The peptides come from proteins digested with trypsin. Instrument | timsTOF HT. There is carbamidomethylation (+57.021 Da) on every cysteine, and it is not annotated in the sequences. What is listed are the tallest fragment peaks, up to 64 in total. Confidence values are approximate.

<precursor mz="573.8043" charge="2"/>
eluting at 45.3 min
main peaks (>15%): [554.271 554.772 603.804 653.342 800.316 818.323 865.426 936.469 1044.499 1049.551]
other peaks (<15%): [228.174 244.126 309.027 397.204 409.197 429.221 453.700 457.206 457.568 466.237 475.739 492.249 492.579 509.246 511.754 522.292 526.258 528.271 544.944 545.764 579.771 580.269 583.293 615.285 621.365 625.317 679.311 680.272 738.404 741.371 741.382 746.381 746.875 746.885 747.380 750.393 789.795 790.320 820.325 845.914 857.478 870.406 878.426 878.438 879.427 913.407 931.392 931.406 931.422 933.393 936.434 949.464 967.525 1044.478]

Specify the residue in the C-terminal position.
Lysine [K].

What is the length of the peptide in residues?
Its length is 10 residues.

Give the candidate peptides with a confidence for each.
PLADEVLFDK, near certain

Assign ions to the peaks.
936.469: y(8) | 1049.551: y(9) | 865.426: y(7) | 522.292: y(4) | 397.204: b(4) | 750.393: y(6) | 738.404: b(7) | 625.317: b(6) | 621.365: y(5) | 526.258: b(5) | 244.126: y(2)-18